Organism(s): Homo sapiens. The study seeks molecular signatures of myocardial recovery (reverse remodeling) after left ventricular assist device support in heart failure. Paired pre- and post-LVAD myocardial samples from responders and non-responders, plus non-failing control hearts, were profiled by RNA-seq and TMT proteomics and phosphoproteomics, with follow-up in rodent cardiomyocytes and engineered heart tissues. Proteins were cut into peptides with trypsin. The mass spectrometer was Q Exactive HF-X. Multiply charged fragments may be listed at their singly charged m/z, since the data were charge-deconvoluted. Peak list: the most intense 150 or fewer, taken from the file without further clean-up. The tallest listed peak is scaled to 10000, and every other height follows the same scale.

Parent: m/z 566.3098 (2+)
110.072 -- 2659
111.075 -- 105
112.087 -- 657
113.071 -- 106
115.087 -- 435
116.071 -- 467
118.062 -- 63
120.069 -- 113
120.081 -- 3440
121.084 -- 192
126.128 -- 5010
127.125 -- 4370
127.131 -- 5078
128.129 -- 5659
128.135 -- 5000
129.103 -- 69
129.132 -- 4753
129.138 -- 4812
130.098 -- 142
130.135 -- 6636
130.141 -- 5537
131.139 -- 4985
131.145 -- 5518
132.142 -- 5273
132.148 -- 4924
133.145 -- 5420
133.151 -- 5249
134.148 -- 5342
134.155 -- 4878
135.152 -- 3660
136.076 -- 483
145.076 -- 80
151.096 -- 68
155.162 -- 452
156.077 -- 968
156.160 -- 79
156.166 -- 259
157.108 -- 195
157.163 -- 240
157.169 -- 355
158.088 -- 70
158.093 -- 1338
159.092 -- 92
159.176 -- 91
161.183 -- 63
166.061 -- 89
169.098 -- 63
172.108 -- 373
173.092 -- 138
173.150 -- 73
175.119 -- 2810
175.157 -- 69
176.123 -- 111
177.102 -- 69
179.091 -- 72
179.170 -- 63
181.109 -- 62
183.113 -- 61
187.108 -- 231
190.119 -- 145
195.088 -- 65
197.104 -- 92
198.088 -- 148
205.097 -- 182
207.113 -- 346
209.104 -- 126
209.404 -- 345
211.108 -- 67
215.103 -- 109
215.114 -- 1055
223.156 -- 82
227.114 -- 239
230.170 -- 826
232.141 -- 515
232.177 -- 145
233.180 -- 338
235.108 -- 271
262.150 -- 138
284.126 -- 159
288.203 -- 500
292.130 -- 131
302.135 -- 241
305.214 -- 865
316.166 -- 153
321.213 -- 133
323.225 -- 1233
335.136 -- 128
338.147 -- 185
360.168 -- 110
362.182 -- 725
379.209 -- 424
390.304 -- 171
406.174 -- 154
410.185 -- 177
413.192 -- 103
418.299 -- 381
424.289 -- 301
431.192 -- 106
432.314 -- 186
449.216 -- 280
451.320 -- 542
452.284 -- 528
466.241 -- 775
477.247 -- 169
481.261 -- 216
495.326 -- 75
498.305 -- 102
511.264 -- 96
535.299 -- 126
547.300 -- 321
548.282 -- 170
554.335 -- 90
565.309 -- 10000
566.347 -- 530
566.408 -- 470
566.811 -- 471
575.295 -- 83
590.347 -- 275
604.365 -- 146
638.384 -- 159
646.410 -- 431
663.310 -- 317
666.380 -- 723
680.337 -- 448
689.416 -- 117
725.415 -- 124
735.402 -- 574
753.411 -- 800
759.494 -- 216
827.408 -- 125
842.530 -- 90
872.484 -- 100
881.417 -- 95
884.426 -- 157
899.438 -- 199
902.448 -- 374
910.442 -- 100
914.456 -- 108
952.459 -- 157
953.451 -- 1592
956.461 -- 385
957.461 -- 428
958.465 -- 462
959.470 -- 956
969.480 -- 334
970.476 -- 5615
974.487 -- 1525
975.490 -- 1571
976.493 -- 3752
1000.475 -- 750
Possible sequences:
- [TMTpro]-FDVSFGR	90%
Formula: C46[13C]7H79N11[15N]2O14 | Precursor error: +0.5 ppm | Backbone bonds with an ion: 5 of 6 | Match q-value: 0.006 | From protein: Myomesin-1 (MYOM1, P52179) | Position in protein: 411-417 | Measured neutral mass: 1130.605 Da | Stretches of unproven order: D2-V3
Matched peaks: 112.09 R-NH3 immonium, 120.08 F immonium, 121.08 F immonium isotope, 126.13 reporter ion, 127.13 reporter ion, 127.13 reporter ion, 128.13 reporter ion, 128.14 reporter ion, 129.13 reporter ion, 129.14 reporter ion, 130.14 reporter ion, 130.14 reporter ion, 131.14 reporter ion, 131.15 reporter ion, 132.14 reporter ion, 132.15 reporter ion, 133.15 reporter ion, 133.15 reporter ion, 134.15 reporter ion, 134.16 reporter ion, 135.15 reporter ion, 157.11 y1-H2O, 158.09 y1-NH3, 175.12 y1, 176.12 y1 isotope, 215.11 y2-NH3, 232.14 y2, 284.13 int(DVS-H2O), 292.13 int(SFG), 302.14 int(DVS), 305.21 tag ion, 362.18 y3-NH3, 379.21 y3, 424.29 a1, 449.22 y4-NH3, 452.28 b1, 466.24 y4, 547.30 y5-H2O, 548.28 y5-NH3, 638.38 a3, 663.31 y6-NH3, 666.38 b3, 680.34 y6, 725.42 a4, 735.40 b4-H2O, 753.41 b4